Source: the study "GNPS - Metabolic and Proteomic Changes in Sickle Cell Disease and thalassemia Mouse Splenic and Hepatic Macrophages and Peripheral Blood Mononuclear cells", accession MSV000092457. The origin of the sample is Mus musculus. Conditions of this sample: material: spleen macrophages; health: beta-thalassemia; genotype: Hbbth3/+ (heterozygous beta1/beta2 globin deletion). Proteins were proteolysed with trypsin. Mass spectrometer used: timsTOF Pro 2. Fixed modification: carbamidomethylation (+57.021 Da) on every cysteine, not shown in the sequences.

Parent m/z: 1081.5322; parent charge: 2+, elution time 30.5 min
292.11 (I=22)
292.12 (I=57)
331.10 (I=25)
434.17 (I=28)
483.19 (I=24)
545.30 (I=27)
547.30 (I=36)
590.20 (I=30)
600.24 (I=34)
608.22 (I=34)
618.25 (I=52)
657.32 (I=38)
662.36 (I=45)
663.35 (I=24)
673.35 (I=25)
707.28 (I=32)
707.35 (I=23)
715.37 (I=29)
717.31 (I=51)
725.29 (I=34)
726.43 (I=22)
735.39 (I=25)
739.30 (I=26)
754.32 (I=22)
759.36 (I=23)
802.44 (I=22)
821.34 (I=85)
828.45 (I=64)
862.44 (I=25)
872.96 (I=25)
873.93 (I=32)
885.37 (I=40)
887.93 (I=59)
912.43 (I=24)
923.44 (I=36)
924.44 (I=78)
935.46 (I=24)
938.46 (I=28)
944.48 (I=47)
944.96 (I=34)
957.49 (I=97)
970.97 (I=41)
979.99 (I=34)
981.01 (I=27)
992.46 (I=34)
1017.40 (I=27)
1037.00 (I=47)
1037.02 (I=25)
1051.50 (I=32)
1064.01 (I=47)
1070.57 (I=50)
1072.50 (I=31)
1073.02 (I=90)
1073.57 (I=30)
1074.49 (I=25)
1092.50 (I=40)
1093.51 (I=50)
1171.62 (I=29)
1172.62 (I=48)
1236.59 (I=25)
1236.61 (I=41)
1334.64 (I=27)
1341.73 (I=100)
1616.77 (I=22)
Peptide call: IKEEGTGIELTGIGSCEIANA
Posterior probability: 0.99
Explained intensity: 40%
Bonds covered: 10 of 20
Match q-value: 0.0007
Protein match: Pregnancy zone protein (Pzp, Q61838)
Cleavage: one end was not made by the enzyme
Stretches of unproven order: I1-G7, G12-I13, G14-E17
Labelled peaks:
- 662.36: b13-H2O++
- 715.37: b7
- 821.34: y8
- 828.45: b8
- 887.93: b17++
- 935.46: b18-H2O++
- 944.48: b18++
- 957.49: b9
- 970.97: b19-H2O++
- 979.99: b19++
- 1037.00: b20++
- 1070.57: b10
- 1073.02: precursor-NH3++
- 1074.49: y11-H2O
- 1092.50: y11
- 1093.51: y11 13C
- 1171.62: b11
- 1334.64: y13
- 1341.73: b13